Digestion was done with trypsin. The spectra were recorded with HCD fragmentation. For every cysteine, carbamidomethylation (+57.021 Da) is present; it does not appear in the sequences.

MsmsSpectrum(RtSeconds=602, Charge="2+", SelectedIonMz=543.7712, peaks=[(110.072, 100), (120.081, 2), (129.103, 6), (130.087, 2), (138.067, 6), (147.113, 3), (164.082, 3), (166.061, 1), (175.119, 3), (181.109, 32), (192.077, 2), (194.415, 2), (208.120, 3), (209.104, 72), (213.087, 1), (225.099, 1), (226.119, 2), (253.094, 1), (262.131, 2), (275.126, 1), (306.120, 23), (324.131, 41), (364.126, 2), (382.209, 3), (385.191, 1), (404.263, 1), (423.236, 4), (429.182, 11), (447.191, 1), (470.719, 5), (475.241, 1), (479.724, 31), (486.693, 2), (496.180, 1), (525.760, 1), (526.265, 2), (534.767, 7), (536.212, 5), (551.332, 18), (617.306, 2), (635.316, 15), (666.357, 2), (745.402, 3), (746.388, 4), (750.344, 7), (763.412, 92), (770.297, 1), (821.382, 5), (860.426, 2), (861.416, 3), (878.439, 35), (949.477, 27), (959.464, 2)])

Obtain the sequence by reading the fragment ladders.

The 2+ precursor ion, m/z 543.7712, has neutral mass 1085.528 Da.

y ladder (C-terminus first), start = water + proton (19.018):
y1 147.113: +128.095 = K
y3 404.263: +257.150 = a gap that may be E + K, or R + T (this step gives no order)
y4 551.332: +147.069 = F
y5 666.357: +115.025 = D
y6 763.412: +97.055 = P
y7 878.439: +115.027 = D
y8 949.477: +71.038 = A
From the final y ion to the whole peptide (MH+): 137.06 = H

Reading the b ions from the N-terminus, with a proton (1.007) as the start:
b2 209.104: +208.097 = a gap that may be A + H (this step gives no order)
b3 324.131: +115.027 = D
b5 536.212: +212.081 = a gap that may be D + P (this step gives no order)

Together the steps give HADPDF[257.150 Da]K, with each open stretch written as its mass.

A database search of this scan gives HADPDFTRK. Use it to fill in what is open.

TR accounts for the 257.150 gap (calc. 257.149).
Calculated mass 1085.525 Da; observed 1085.528 Da.

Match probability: 99%
Matched peaks:
110.072 → Imm-H
763.412 → y6+
209.104 → b2+
324.131 → b3+
878.439 → y7+
181.109 → a2+
949.477 → y8+
306.120 → b3-H2O+
551.332 → y4+
534.767 → precursor-H2O++
129.103 → y1-H2O+
470.719 → b8++
536.212 → b5+
746.388 → y6-NH3+
382.209 → y6++
147.113 → y1+
745.402 → y6-H2O+
861.416 → y7-NH3+
666.357 → y5+
120.081 → Imm-F
617.306 → int(PDFTR)
130.087 → y1-NH3+
860.426 → y7-H2O+
475.241 → y8++
213.087 → int(DP)
404.263 → y3+